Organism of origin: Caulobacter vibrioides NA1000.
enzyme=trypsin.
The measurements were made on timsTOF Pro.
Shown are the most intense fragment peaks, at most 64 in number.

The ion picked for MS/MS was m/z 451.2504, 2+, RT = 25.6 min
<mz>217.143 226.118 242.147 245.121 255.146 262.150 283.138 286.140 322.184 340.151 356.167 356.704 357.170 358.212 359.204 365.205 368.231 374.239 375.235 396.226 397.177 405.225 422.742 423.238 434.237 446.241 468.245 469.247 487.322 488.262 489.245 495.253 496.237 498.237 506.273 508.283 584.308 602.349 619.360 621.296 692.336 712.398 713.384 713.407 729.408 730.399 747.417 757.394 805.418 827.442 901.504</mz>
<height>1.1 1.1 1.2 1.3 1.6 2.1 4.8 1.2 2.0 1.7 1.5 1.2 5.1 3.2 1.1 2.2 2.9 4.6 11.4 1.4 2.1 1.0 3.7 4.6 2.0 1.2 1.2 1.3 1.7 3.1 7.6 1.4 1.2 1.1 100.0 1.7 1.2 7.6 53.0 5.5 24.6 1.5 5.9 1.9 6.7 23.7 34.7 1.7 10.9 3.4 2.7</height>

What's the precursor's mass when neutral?
The neutral mass is 900.486 Da, from (m/z − 1.00728) × 2.

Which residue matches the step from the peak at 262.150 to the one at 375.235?
Gap: 113.085 | Match: leucine or isoleucine (L/I) | Residue mass: 113.084

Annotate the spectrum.
226.118 internal PQ, 242.147 internal QI, 245.121 y2-NH3, 255.146 a3, 262.150 y2, 283.138 b3, 358.212 y3-NH3, 365.205 y6-H2O++, 368.231 a4, 375.235 y3, 396.226 b4, 422.742 y7++, 488.262 y4-H2O, 489.245 y4-NH3, 506.273 y4, 619.360 y5, 729.408 y6-H2O, 730.399 y6-NH3, 747.417 y6, 827.442 y7-NH3

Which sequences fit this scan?
  GPQIMLSR (99%)

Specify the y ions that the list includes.
y2, y3, y4, y5, y6 and y7.

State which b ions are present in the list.
b3 and b4.

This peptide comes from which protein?
Transcription termination/antitermination protein NusA (nusA, A0A0H3C3M7), residues 201 to 208.

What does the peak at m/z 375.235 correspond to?
It is y3 at m/z 375.235: the last 3 residues (LSR), charge 1+.